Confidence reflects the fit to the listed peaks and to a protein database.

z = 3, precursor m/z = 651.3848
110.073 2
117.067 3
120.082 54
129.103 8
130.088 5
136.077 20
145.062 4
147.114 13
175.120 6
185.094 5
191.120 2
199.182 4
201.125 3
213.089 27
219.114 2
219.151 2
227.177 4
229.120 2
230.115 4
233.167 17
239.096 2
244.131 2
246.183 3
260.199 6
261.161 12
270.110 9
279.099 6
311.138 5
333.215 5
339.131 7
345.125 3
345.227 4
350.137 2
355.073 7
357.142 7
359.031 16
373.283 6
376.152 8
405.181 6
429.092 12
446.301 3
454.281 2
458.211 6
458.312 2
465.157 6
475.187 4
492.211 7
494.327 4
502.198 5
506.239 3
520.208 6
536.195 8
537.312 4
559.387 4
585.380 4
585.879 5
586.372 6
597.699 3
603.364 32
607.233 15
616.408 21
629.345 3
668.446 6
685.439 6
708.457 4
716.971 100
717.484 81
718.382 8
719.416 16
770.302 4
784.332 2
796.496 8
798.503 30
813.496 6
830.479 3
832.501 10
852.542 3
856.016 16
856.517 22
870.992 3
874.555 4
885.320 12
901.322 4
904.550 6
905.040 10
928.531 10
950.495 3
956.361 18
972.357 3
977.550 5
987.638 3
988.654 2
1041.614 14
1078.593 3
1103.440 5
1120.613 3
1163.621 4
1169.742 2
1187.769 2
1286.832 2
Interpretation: SGPDYPSIRPPILILSVK (99%)
Formula: C91H150N22O25 | Calculated mass: 1951.1142 Da | Error: +9.4 ppm | Backbone bonds with an ion: 10 of 17 | Source protein: Poly(A)-specific ribonuclease PNLDC1 (PNLDC1, Q8NA58) | Protein positions: 411-428
Annotated peaks:
- 117.07: a2
- 129.10: y1-H2O
- 130.09: y1-NH3
- 136.08: imm Y
- 145.06: b2
- 147.11: y1
- 246.18: y2
- 270.11: int(GPD)
- 333.22: y3
- 339.13: b4-H2O
- 357.14: b4
- 376.15: int(PDY)
- 446.30: y4
- 454.28: int(PSIR)
- 492.21: a5
- 502.20: b5-H2O
- 520.21: b5
- 559.39: y5
- 603.36: y16+++
- 668.45: y12++
- 708.46: y13-NH3++
- 716.97: y13++
- 798.50: y14++
- 856.02: y15++
- 856.52: y15++ 13C
- 904.55: y16++

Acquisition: Source species: Homo sapiens. Tandem mass spectra were obtained by HCD.